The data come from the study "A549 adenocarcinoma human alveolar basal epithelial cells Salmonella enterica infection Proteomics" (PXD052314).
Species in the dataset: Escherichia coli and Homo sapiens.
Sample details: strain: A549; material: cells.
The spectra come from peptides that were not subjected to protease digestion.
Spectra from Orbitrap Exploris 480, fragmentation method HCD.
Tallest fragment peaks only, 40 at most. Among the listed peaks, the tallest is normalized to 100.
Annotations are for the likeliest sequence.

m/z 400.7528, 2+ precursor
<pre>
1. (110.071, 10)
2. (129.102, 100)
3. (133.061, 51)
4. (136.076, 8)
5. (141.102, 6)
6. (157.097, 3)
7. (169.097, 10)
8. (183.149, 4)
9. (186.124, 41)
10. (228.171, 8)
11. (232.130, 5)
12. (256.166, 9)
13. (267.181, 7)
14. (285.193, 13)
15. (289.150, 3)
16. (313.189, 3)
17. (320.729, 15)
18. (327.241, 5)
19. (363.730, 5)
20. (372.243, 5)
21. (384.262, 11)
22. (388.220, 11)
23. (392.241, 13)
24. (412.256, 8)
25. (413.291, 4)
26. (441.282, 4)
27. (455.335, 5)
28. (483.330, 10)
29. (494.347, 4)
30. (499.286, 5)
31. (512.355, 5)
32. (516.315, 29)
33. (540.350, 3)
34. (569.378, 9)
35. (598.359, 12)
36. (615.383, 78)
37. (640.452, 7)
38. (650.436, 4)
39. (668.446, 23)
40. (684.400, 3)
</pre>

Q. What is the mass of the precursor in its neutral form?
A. 799.491 Da, where the mass equals 2 times (m/z − 1.00728).

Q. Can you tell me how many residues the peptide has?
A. Its length is 8 residues.

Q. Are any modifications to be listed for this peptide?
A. None to report.

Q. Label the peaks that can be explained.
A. y1 (133.061), y2 (232.130), y3 (289.150), y4 (388.220), y5 (516.315), y6 (615.383), y7 2+ (372.243), b2 (186.124), b3 (285.193), b4 (413.291), b5 (512.355), b6 (569.378), b7 (668.446), y5-NH3 (499.286), y6-NH3 (598.359), y7-NH3 2+ (363.730), b2-NH3 (169.097), b3-H2O (267.181), b5-H2O (494.347), b7-H2O (650.436), a7 (640.452), parent-NH3 2+ (392.241), internal VG-CO (129.102), internal VG (157.097), internal KV (228.171), internal VGV (256.166), internal VKV (327.241), internal VKVG (384.262), internal KVKV (455.335)

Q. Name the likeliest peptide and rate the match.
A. GKVKVGVN (very strong)